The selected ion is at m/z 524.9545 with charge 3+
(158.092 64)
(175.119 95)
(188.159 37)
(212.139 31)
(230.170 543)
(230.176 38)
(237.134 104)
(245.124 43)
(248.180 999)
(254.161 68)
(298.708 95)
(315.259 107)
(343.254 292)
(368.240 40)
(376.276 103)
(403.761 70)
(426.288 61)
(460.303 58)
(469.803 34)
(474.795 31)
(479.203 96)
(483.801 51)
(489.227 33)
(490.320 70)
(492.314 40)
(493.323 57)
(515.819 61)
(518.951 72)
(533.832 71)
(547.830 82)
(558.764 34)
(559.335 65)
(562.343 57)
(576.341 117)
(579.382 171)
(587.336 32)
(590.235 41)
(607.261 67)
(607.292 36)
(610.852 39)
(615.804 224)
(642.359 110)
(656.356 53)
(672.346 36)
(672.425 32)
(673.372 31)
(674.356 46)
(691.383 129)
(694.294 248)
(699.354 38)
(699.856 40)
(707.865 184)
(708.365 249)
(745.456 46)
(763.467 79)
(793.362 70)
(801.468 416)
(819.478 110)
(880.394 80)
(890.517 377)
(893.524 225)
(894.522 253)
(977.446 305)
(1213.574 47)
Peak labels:
175.119 y1
479.203 y4
607.261 y5
694.294 y6
793.362 y7
880.394 y8
977.446 y9
489.227 y9^2
615.804 y11^2
343.254 b1
298.708 b3^2
483.801 b7^2
547.830 b8^2
576.341 b9^2
656.356 b10^2
158.092 y1-NH3
245.124 y2-NH3
590.235 y5-NH3
558.764 y10-NH3^2
1213.574 y11-NH3
607.292 y11-NH3^2
579.382 b3-NH3
763.467 b5-NH3
474.795 b7-H2O^2
315.259 a1
518.951 prec-H2O^3
230.170 intact tag
Assignment: (+229.16)-IPRPSVSQGC(+57.02)SR
Confidence in the match: 99%
Elemental formula: C62[13C]4H114N21[15N]O20S
Share of listed intensity explained: 42%
From protein: CLIP-associating protein 2 (Clasp2, Q99JD4)
Location: 525-536
Protein's organism: Rattus norvegicus
Observed mass: 1571.842 Da

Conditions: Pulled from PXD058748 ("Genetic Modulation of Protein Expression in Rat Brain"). Biological source: Rattus norvegicus. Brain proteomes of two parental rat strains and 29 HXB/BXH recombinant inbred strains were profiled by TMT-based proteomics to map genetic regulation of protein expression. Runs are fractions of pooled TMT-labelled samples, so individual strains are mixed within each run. Experimental condition: material: whole brain. Proteolysis was carried out with trypsin. Spectra were recorded on Orbitrap Fusion using HCD fragmentation.